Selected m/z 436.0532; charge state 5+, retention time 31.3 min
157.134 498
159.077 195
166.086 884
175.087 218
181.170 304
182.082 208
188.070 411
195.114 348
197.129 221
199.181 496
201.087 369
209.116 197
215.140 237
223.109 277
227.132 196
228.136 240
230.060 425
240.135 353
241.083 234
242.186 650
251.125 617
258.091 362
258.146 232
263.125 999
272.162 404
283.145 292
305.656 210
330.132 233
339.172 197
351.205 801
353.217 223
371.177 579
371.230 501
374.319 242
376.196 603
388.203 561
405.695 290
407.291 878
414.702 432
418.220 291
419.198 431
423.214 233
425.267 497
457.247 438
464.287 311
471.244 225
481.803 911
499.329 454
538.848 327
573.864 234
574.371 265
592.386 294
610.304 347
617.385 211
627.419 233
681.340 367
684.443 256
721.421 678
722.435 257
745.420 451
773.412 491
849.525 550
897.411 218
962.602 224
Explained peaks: 166.086 is y1 +F, 223.109 is y2 +G, 351.205 is y3 +K, 464.287 is y4 +I, 592.386 is y5 +K, 721.421 is y6 +E, 849.525 is y7 +K, 425.267 is y7(2+), 962.602 is y8 +I, 481.803 is y8(2+), 573.864 is y10(2+) +AI, 617.385 is y11(2+) +S, 272.162 is int(ISA), 330.132 is int(AEE), 353.217 is int(IKE-H2O), 371.230 is int(IKE), 499.329 is int(IKEK)
Best match: MQIKAEEISAIIKEKIKGF (99%)
Modified residues: none
Elemental formula: C99H170N24O28S
Monoisotopic mass: 2175.2337 Da
Bonds covered: 10 of 18
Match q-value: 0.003
Observed mass: 2175.230 Da
Order not shown by the fragments: M1-I8, A10-I11

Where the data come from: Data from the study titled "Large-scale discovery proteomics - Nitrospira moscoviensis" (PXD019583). Sample species: Nitrospira moscoviensis. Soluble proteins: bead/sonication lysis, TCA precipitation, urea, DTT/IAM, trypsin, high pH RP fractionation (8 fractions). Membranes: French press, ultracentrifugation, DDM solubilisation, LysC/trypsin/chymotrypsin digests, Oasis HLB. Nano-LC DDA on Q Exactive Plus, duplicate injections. Conditions of this sample: strain: M-1; genome: NZ_CP011801.1; material: cells; medium: NOB mineral salts medium with nitrite; setting: membrane bioreactor, steady state; extract: membrane protein fraction (DDM solubilised). The protein sample was treated with chymotrypsin for digestion.